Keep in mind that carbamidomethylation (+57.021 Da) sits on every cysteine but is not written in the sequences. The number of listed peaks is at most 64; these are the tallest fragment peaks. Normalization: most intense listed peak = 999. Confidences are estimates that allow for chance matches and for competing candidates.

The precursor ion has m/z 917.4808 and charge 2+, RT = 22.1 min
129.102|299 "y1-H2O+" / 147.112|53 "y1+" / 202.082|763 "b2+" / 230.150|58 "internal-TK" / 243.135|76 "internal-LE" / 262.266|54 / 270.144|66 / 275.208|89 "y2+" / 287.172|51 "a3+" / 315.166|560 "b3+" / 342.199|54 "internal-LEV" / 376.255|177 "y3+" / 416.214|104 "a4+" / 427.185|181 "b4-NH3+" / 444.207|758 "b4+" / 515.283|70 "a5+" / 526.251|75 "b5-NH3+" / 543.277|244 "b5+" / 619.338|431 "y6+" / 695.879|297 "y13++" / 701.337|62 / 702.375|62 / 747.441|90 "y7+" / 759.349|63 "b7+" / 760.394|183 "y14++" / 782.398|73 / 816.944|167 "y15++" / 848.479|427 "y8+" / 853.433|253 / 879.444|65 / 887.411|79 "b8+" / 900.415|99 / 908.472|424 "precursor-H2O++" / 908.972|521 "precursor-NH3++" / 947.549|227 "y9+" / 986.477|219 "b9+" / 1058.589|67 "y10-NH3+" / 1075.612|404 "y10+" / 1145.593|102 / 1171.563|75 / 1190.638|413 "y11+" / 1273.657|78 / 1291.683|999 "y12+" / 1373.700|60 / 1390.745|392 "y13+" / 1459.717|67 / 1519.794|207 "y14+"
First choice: SNLEVTDQVTKGGETKK (0.99)
Calculated monoisotopic mass: 1832.9480 Da
Matched intensity: 89%
Bond coverage: 13 of 16
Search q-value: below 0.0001
Source protein: Apolipophorins (100120378, A0A7M7G5E8)
Observed mass: 1832.947 Da

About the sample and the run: Species sampled: Nasonia vitripennis. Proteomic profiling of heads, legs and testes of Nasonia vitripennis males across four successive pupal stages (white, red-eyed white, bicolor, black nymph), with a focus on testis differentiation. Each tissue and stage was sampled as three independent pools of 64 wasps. Protease: trypsin. Source instrument: Q Exactive HF.